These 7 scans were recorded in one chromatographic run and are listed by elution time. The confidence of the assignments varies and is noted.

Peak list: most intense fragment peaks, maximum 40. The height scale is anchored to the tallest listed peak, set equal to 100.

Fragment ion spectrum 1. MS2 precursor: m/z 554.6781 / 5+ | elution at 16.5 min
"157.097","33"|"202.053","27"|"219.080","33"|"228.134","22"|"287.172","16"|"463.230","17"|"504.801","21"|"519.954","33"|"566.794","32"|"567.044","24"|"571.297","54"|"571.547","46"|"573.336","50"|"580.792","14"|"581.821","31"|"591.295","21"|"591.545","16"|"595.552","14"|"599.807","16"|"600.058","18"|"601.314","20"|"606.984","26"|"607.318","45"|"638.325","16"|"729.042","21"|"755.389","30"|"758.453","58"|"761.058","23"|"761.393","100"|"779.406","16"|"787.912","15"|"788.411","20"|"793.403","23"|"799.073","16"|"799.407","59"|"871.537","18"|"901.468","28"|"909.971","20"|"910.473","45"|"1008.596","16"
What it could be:
1) GVAM[Oxidation]NPVEHPFGGGNH[Oxidation]QHIGKPSTIR, unlikely, 30%
Fragment matches:
"157.097","33" [b2]|"202.053","27" [?]|"219.080","33" [?]|"228.134","22" [b3]|"287.172","16" [y5^2+]|"463.230","17" [int. PVEH]|"504.801","21" [y9^2+]|"519.954","33" [?]|"566.794","32" [?]|"567.044","24" [?]|"571.297","54" [?]|"571.547","46" [?]|"573.336","50" [y5]|"580.792","14" [?]|"581.821","31" [?]|"591.295","21" [?]|"591.545","16" [?]|"595.552","14" [?]|"599.807","16" [?]|"600.058","18" [?]|"601.314","20" [?]|"606.984","26" [y17^3+]|"607.318","45" [y17^3+ 13C]|"638.325","16" [?]|"729.042","21" [?]|"755.389","30" [?]|"758.453","58" [y7]|"761.058","23" [y21^3+]|"761.393","100" [?]|"779.406","16" [?]|"787.912","15" [y15^2+]|"788.411","20" [y15^2+ 13C]|"793.403","23" [?]|"799.073","16" [y22^3+]|"799.407","59" [?]|"871.537","18" [y8]|"901.468","28" [?]|"909.971","20" [y17^2+]|"910.473","45" [?]|"1008.596","16" [y9]

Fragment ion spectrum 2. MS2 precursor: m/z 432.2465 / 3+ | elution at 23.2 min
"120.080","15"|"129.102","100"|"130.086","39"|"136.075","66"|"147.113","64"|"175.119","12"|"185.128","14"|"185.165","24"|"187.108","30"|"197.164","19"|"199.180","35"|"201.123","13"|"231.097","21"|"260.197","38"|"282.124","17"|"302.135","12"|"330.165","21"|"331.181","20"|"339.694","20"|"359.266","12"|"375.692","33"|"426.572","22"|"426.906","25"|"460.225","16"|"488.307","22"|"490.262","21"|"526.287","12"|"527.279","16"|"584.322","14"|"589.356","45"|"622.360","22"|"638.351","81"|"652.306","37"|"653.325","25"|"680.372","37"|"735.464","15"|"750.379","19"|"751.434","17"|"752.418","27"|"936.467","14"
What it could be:
1) K[Carboxymethyl]IDKYTEVLK, possible, 50%
2) KIDK[Carboxymethyl]YTEVLK, unlikely, 25%
Fragment matches for the first candidate:
"120.080","15" [?]|"129.102","100" [y1-H2O]|"130.086","39" [y1-NH3]|"136.075","66" [immonium Y]|"147.113","64" [y1]|"175.119","12" [?]|"185.128","14" [?]|"185.165","24" [?]|"187.108","30" [?]|"197.164","19" [?]|"199.180","35" [?]|"201.123","13" [?]|"231.097","21" [?]|"260.197","38" [y2]|"282.124","17" [?]|"302.135","12" [?]|"330.165","21" [int. TEV]|"331.181","20" [?]|"339.694","20" [?]|"359.266","12" [y3]|"375.692","33" [?]|"426.572","22" [prec-NH3^3+]|"426.906","25" [prec-NH3^3+ 13C]|"460.225","16" [b7-NH3^2+]|"488.307","22" [y4]|"490.262","21" [?]|"526.287","12" [b4-NH3]|"527.279","16" [?]|"584.322","14" [?]|"589.356","45" [y5]|"622.360","22" [?]|"638.351","81" [?]|"652.306","37" [?]|"653.325","25" [?]|"680.372","37" [?]|"735.464","15" [?]|"750.379","19" [?]|"751.434","17" [?]|"752.418","27" [y6]|"936.467","14" [b7]

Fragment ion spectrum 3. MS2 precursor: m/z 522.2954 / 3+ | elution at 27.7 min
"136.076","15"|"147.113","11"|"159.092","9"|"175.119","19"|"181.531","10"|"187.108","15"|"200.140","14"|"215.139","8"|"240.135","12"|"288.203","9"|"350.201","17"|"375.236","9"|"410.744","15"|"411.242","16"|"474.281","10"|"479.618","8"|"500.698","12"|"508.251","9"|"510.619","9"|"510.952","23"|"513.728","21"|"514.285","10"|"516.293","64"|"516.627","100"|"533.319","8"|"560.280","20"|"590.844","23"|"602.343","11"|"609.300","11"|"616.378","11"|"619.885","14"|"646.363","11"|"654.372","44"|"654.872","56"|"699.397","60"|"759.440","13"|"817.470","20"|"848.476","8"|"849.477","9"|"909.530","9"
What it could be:
1) QKQN[Deamidated]RPIPQWIR, possible, 55%
2) Q[Deamidated]KQNRPIPQWIR, possible, 40%
Fragment matches for the first candidate:
"136.076","15" [?]|"147.113","11" [?]|"159.092","9" [immonium W]|"175.119","19" [y1]|"181.531","10" [?]|"187.108","15" [?]|"200.140","14" [?]|"215.139","8" [?]|"240.135","12" [b2-NH3]|"288.203","9" [y2]|"350.201","17" [y5^2+]|"375.236","9" [?]|"410.744","15" [?]|"411.242","16" [?]|"474.281","10" [y3]|"479.618","8" [?]|"500.698","12" [?]|"508.251","9" [?]|"510.619","9" [?]|"510.952","23" [?]|"513.728","21" [?]|"514.285","10" [?]|"516.293","64" [prec-H2O^3+]|"516.627","100" [prec-NH3^3+]|"533.319","8" [y8^2+]|"560.280","20" [?]|"590.844","23" [?]|"602.343","11" [y4]|"609.300","11" [?]|"616.378","11" [?]|"619.885","14" [?]|"646.363","11" [?]|"654.372","44" [?]|"654.872","56" [y10^2+]|"699.397","60" [y5]|"759.440","13" [?]|"817.470","20" [?]|"848.476","8" [b7-H2O]|"849.477","9" [?]|"909.530","9" [y7]

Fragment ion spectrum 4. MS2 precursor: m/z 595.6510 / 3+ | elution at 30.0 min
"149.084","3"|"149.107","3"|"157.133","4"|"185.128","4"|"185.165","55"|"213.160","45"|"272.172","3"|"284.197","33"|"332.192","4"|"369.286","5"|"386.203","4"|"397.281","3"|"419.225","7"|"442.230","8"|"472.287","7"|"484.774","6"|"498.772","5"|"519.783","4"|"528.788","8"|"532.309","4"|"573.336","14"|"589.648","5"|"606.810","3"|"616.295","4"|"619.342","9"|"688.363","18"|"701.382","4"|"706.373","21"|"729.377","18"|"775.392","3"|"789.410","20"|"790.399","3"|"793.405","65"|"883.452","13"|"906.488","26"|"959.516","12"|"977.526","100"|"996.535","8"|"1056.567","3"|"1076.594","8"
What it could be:
1) K[Carboxymethyl]GEKDIPGLTDTTVPR, possible, 45%
2) KGEK[Carboxymethyl]DIPGLTDTTVPR, unlikely, 25%
Fragment matches for the first candidate:
"149.084","3" [?]|"149.107","3" [?]|"157.133","4" [?]|"185.128","4" [?]|"185.165","55" [?]|"213.160","45" [?]|"272.172","3" [y2]|"284.197","33" [?]|"332.192","4" [?]|"369.286","5" [?]|"386.203","4" [y7-H2O^2+]|"397.281","3" [?]|"419.225","7" [?]|"442.230","8" [b8^2+]|"472.287","7" [y4]|"484.774","6" [?]|"498.772","5" [b9^2+]|"519.783","4" [y10-H2O^2+]|"528.788","8" [y10^2+]|"532.309","4" [?]|"573.336","14" [y5]|"589.648","5" [prec-H2O^3+]|"606.810","3" [b11^2+]|"616.295","4" [b5]|"619.342","9" [?]|"688.363","18" [y6]|"701.382","4" [a6]|"706.373","21" [?]|"729.377","18" [b6]|"775.392","3" [?]|"789.410","20" [y7]|"790.399","3" [?]|"793.405","65" [?]|"883.452","13" [b8]|"906.488","26" [?]|"959.516","12" [y9]|"977.526","100" [?]|"996.535","8" [b9]|"1056.567","3" [y10]|"1076.594","8" [?]

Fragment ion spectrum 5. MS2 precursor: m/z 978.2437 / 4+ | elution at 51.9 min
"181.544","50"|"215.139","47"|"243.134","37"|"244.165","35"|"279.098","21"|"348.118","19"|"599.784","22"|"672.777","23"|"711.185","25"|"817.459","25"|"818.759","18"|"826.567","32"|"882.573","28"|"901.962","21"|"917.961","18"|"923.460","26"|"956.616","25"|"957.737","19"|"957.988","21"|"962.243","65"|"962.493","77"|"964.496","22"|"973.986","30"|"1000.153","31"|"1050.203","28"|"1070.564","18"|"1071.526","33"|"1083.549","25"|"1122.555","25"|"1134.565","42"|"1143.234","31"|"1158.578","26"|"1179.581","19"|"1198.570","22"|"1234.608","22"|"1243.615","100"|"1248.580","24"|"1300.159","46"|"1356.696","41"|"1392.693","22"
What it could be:
1) EIIQDVTLHDLDVANARPQGGQDILSMM[Dioxidation]GQLM[Oxidation]KPK, unlikely, 20%
2) EIIQDVTLHDLDVANARPQGGQDILSM[Dioxidation]MGQLM[Oxidation]KPK, unlikely, 20%
Fragment matches for the first candidate:
"181.544","50" [?]|"215.139","47" [a2]|"243.134","37" [b2]|"244.165","35" [y2]|"279.098","21" [?]|"348.118","19" [?]|"599.784","22" [y10^2+]|"672.777","23" [?]|"711.185","25" [?]|"817.459","25" [y7]|"818.759","18" [?]|"826.567","32" [?]|"882.573","28" [?]|"901.962","21" [?]|"917.961","18" [?]|"923.460","26" [?]|"956.616","25" [?]|"957.737","19" [?]|"957.988","21" [?]|"962.243","65" [prec-CH4SO^4+]|"962.493","77" [prec-CH4SO^4+ 13C]|"964.496","22" [?]|"973.986","30" [prec-NH3^4+]|"1000.153","31" [y27^3+]|"1050.203","28" [?]|"1070.564","18" [?]|"1071.526","33" [y29^3+]|"1083.549","25" [?]|"1122.555","25" [?]|"1134.565","42" [y10-CH4SO]|"1143.234","31" [?]|"1158.578","26" [?]|"1179.581","19" [?]|"1198.570","22" [y10]|"1234.608","22" [b23-H2O^2+]|"1243.615","100" [b23^2+]|"1248.580","24" [?]|"1300.159","46" [b24^2+]|"1356.696","41" [b25^2+]|"1392.693","22" [b12]

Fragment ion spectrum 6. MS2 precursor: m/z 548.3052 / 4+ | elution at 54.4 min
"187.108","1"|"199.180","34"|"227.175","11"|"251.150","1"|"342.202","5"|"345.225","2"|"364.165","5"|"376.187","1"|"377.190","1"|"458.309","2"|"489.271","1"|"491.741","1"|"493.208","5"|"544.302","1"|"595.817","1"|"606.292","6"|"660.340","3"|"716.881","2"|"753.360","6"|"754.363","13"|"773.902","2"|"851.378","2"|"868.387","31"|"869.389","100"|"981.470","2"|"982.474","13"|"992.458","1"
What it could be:
1) HLQLAIRNDEELNK[Carboxymethyl]LLGR, possible, 40%
Fragment matches:
"187.108","1" [?]|"199.180","34" [?]|"227.175","11" [?]|"251.150","1" [b2]|"342.202","5" [?]|"345.225","2" [y3]|"364.165","5" [?]|"376.187","1" [?]|"377.190","1" [?]|"458.309","2" [y4]|"489.271","1" [?]|"491.741","1" [?]|"493.208","5" [?]|"544.302","1" [?]|"595.817","1" [b10^2+]|"606.292","6" [?]|"660.340","3" [b11^2+]|"716.881","2" [b12^2+]|"753.360","6" [?]|"754.363","13" [?]|"773.902","2" [b13^2+]|"851.378","2" [?]|"868.387","31" [?]|"869.389","100" [?]|"981.470","2" [?]|"982.474","13" [?]|"992.458","1" [?]

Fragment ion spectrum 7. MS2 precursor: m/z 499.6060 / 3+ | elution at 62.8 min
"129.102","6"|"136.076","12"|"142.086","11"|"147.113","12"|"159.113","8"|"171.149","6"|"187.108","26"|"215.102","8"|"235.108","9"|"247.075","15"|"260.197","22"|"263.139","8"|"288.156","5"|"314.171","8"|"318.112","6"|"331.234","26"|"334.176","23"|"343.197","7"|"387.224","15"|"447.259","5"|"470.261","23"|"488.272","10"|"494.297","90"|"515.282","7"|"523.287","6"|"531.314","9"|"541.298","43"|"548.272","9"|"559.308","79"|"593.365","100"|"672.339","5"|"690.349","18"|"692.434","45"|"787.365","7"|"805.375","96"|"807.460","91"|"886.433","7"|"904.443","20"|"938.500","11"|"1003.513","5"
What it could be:
1) K[Carboxymethyl]TVTAMDVVYALK, likely, 75%
Fragment matches:
"129.102","6" [y1-H2O]|"136.076","12" [immonium Y]|"142.086","11" [?]|"147.113","12" [y1]|"159.113","8" [a1]|"171.149","6" [?]|"187.108","26" [int. DV-CO]|"215.102","8" [int. DV]|"235.108","9" [int. YA]|"247.075","15" [int. MD]|"260.197","22" [y2]|"263.139","8" [int. VY]|"288.156","5" [b2]|"314.171","8" [int. DVV]|"318.112","6" [int. AMD]|"331.234","26" [y3]|"334.176","23" [int. VYA]|"343.197","7" [?]|"387.224","15" [b3]|"447.259","5" [int. VYAL]|"470.261","23" [b4-H2O]|"488.272","10" [b4]|"494.297","90" [y4]|"515.282","7" [?]|"523.287","6" [?]|"531.314","9" [a5]|"541.298","43" [b5-H2O]|"548.272","9" [?]|"559.308","79" [b5]|"593.365","100" [y5]|"672.339","5" [b6-H2O]|"690.349","18" [b6]|"692.434","45" [y6]|"787.365","7" [b7-H2O]|"805.375","96" [b7]|"807.460","91" [y7]|"886.433","7" [b8-H2O]|"904.443","20" [b8]|"938.500","11" [y8]|"1003.513","5" [b9]

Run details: Derived from Homo sapiens. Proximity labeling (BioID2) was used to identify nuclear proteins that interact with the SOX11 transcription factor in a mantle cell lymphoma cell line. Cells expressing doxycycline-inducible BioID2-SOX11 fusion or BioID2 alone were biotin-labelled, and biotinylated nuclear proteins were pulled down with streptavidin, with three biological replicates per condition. Sample details: strain: JVM2; material: nuclear protein extract; genotype: BioID2-SOX11 fusion; treatment: doxycycline 0.1 ug/mL and biotin 50 uM; time: 24 h; extract: streptavidin pull-down of biotinylated proteins. The protease used was trypsin. Spectra were acquired by HCD fragmentation; the instrument was Orbitrap Fusion Lumos.